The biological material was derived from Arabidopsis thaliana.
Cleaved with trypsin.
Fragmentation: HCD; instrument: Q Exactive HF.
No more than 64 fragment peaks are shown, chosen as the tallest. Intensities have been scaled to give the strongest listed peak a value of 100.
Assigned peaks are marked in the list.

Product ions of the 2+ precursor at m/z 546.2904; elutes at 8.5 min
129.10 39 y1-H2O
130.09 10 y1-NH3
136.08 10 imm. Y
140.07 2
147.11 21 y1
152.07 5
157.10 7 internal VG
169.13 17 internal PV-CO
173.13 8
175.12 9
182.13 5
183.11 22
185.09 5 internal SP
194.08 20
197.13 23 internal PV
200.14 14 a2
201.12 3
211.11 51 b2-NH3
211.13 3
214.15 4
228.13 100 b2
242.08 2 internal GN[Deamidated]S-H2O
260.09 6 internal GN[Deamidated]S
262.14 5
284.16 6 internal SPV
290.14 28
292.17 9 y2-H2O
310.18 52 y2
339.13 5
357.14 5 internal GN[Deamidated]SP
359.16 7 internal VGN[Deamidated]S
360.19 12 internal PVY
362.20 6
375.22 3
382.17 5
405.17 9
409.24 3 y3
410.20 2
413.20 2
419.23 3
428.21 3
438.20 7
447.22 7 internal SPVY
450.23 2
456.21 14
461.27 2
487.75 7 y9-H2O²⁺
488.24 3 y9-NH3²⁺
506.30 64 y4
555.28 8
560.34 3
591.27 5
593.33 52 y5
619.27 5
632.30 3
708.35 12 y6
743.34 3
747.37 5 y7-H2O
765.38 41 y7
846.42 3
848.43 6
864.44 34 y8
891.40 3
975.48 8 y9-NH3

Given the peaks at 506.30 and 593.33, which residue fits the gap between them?
The spacing of 87.03 matches serine (S), whose residue mass is 87.03.

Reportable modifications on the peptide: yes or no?
Yes. Present: deamidation on N5.

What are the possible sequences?
VQVGN[Deamidated]SPVYK - secure, 99%

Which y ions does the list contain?
y1, y2, y3, y4, y5, y6, y7 and y8.

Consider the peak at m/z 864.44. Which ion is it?
Assignment for m/z 864.44: y8, i.e. the last 8 residues (VGNSPVYK), charge 1+.